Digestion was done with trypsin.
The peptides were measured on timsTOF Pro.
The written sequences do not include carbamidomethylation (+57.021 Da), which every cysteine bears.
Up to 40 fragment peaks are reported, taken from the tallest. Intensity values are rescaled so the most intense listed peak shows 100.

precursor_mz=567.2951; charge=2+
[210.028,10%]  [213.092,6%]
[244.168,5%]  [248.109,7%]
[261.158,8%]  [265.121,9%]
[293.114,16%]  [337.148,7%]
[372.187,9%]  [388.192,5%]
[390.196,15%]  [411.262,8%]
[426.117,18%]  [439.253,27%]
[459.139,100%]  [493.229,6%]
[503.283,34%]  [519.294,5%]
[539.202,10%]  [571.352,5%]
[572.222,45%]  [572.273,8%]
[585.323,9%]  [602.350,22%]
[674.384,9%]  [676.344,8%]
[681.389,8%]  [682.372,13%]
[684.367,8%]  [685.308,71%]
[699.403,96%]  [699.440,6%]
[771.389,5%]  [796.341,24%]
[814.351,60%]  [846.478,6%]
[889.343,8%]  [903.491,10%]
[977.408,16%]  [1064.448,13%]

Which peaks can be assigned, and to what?
  261.16 y2 +NK
  390.20 y3 +E
  503.28 y4 +I
  602.35 y5 +V
  699.40 y6 +P
  846.48 y7 +F
  903.49 y8 +G
  372.19 y3-H2O
  585.32 y5-NH3
  681.39 y6-H2O
  682.37 y6-NH3
  439.25 internal PVIE

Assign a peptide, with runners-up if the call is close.
1. ETGFPVIENK [99%]

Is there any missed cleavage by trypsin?
No, none.

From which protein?
Plasminogen (LOC113114833, A0A6P6QW07, Carassius auratus), residues 717 to 726 (not unique: other genes encoding it, 27).

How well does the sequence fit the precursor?
That is an error of -0.7 ppm, since the calculated m/z is 567.2955.